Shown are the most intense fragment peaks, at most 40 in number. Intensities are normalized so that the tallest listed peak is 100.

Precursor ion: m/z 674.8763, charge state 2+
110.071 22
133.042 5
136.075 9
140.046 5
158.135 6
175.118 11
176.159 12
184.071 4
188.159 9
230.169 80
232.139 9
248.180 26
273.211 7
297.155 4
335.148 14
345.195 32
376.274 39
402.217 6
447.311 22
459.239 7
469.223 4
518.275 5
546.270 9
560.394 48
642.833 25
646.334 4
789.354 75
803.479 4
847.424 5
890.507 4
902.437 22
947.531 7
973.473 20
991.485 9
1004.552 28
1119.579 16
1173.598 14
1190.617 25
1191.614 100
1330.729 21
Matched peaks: 230.169 [whole tag] | 345.195 [b1] | 376.274 [y1] | 402.217 [b2] | 447.311 [y2] | 459.239 [b3] | 518.275 [a4] | 546.270 [b4] | 560.394 [y3] | 789.354 [b6] | 803.479 [y5] | 890.507 [y6] | 902.437 [b7] | 947.531 [y7] | 973.473 [b8] | 1004.552 [y8]
Top hit: (+229.16)-DGGSQDLAK(+229.16) 0.99
Mass error: -1.4 ppm
Matched intensity: 53%
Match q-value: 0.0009
From protein: aconitate hydratase (NEMVEDRAFT_v1g179073, A7RKR4)
Organism: Nematostella vectensis
Observed mass: 1347.738 Da
Order not shown by the fragments: Q5-D6

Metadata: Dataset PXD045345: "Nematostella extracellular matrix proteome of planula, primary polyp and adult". The specimen is from Nematostella vectensis. Recorded for this sample: material: decellularized mesoglea (extracellular matrix). Proteins were proteolysed with trypsin. Analysis was carried out on Q Exactive.